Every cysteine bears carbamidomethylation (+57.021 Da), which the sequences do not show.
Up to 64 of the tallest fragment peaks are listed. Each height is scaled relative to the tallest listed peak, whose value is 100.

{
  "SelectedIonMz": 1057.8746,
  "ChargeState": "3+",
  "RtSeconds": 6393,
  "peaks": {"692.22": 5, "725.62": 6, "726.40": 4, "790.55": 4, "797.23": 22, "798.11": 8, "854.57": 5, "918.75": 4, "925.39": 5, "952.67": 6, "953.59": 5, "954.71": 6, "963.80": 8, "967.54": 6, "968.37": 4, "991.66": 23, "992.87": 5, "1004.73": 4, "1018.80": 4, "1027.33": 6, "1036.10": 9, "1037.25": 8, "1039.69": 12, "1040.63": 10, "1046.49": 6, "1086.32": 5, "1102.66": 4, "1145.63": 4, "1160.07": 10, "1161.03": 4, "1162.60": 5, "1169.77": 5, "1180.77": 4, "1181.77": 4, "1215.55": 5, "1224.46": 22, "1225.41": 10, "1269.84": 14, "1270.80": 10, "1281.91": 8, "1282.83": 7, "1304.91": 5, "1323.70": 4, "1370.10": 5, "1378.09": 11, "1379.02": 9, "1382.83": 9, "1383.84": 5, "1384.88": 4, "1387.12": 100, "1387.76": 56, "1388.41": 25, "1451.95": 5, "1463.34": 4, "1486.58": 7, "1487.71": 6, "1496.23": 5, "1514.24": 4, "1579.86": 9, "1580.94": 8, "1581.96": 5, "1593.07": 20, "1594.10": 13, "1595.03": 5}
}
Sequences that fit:
  TVAKPIDEFTSGGFEPILTESYQADKVTK [99%]
Modified residues: none | Chemical formula: C143H223N33O48 | Precursor mass error: -0.1 ppm | Backbone bonds with an ion: 13 of 28 | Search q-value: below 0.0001 | Protein match: 2-oxoglutarate dehydrogenase E1 component (odhA, A6QGW6) | Residues: 787-815 | Species: Staphylococcus aureus | Neutral mass: 3170.602 Da | Residues whose order the peaks leave open: T1-V2, A3-K4, P5-I6, S11-G12, G13-E15, P16-I17, T19-E20, Y22-K29
Peak labels: 952.67 -> y8; 1039.69 -> y9 +S; 1269.84 -> y11 +TE; 1382.83 -> y12 +L; 1593.07 -> y14 +PI; 797.23 -> y14 2+; 963.80 -> y17 2+ +GFE; 1086.32 -> y20 2+ +TSG; 1160.07 -> y21 2+ +F; 1224.46 -> y22 2+ +E; 1281.91 -> y23 2+ +D; 1387.12 -> y25 2+ +PI; 1486.58 -> y27 2+ +AK; 725.62 -> b7; 854.57 -> b8 +E; 1102.66 -> b10 +FT; 1579.86 -> b15; 790.55 -> b15 2+; 1270.80 -> y11 isotope; 1383.84 -> y12 isotope; 1580.94 -> b15 isotope; 1594.10 -> y14 isotope

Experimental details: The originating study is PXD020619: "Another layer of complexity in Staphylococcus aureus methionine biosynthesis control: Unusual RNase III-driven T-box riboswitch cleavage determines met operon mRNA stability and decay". The sample is from Staphylococcus aureus subsp. aureus str. Newman. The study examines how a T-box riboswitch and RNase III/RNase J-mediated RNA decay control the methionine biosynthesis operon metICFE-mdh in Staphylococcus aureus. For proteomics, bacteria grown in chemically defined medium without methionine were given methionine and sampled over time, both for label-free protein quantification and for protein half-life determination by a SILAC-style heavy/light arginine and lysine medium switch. Digestion: trypsin. Fragmentation used: CID. Low-resolution MS/MS; allow 0.5 m/z on fragment masses.